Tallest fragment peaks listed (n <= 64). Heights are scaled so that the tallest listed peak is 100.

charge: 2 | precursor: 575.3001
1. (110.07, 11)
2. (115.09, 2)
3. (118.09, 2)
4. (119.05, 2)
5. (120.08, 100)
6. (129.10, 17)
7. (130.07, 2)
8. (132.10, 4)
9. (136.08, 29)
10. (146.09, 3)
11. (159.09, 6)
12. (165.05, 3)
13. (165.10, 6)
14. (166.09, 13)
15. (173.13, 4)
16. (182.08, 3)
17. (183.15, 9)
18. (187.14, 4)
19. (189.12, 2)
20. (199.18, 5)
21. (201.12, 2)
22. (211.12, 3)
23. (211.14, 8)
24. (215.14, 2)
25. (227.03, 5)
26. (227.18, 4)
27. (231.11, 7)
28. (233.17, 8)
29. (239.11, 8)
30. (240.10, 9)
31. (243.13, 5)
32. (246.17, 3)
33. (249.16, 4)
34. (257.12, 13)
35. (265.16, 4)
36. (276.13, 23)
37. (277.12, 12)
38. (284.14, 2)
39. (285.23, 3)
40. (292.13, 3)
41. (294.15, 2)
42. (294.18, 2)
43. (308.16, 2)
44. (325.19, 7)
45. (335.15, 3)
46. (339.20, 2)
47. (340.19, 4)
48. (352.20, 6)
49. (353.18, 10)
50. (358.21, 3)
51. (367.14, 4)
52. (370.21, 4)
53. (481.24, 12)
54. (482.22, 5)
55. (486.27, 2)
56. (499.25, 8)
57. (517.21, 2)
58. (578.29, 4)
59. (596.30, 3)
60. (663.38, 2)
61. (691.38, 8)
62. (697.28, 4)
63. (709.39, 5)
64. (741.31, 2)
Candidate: QQIEPLFQF 0.99
Theoretical neutral mass: 1148.5866 Da | Precursor error: -0.8 ppm | Share of listed intensity explained: 60% | Cleavages seen: 7 of 8 | Source protein: Kinase D-interacting substrate of 220 kDa (KIDINS220, Q9ULH0) | Residues the ladder does not order: none
What each peak is:
1. (110.07, 11) <unassigned>
2. (115.09, 2) <unassigned>
3. (118.09, 2) <unassigned>
4. (119.05, 2) <unassigned>
5. (120.08, 100) <immonium F>
6. (129.10, 17) <unassigned>
7. (130.07, 2) <unassigned>
8. (132.10, 4) <unassigned>
9. (136.08, 29) <unassigned>
10. (146.09, 3) <unassigned>
11. (159.09, 6) <unassigned>
12. (165.05, 3) <unassigned>
13. (165.10, 6) <unassigned>
14. (166.09, 13) <y1>
15. (173.13, 4) <unassigned>
16. (182.08, 3) <unassigned>
17. (183.15, 9) <internal PL-CO>
18. (187.14, 4) <unassigned>
19. (189.12, 2) <unassigned>
20. (199.18, 5) <unassigned>
21. (201.12, 2) <unassigned>
22. (211.12, 3) <unassigned>
23. (211.14, 8) <internal PL>
24. (215.14, 2) <internal IE-CO>
25. (227.03, 5) <unassigned>
26. (227.18, 4) <unassigned>
27. (231.11, 7) <unassigned>
28. (233.17, 8) <unassigned>
29. (239.11, 8) <b2-H2O>
30. (240.10, 9) <b2-NH3>
31. (243.13, 5) <internal IE>
32. (246.17, 3) <unassigned>
33. (249.16, 4) <unassigned>
34. (257.12, 13) <b2>
35. (265.16, 4) <unassigned>
36. (276.13, 23) <y2-H2O>
37. (277.12, 12) <y2-NH3>
38. (284.14, 2) <unassigned>
39. (285.23, 3) <unassigned>
40. (292.13, 3) <unassigned>
41. (294.15, 2) <y2>
42. (294.18, 2) <unassigned>
43. (308.16, 2) <unassigned>
44. (325.19, 7) <unassigned>
45. (335.15, 3) <unassigned>
46. (339.20, 2) <unassigned>
47. (340.19, 4) <internal IEP>
48. (352.20, 6) <b3-H2O>
49. (353.18, 10) <b3-NH3>
50. (358.21, 3) <internal PLF>
51. (367.14, 4) <unassigned>
52. (370.21, 4) <b3>
53. (481.24, 12) <b4-H2O>
54. (482.22, 5) <b4-NH3>
55. (486.27, 2) <internal PLFQ>
56. (499.25, 8) <b4>
57. (517.21, 2) <unassigned>
58. (578.29, 4) <b5-H2O>
59. (596.30, 3) <b5>
60. (663.38, 2) <unassigned>
61. (691.38, 8) <b6-H2O>
62. (697.28, 4) <unassigned>
63. (709.39, 5) <b6>
64. (741.31, 2) <unassigned>

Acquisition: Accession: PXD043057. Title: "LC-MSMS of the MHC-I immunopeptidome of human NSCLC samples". Source organism: Homo sapiens. Recorded for this sample: material: lung tumor tissue; clinical group: non-small cell lung carcinoma; extract: MHC class I immunoprecipitation (W6/32), eluted peptides. A protease was not used on the sample before the peptides were measured. Recorded on orbitrap.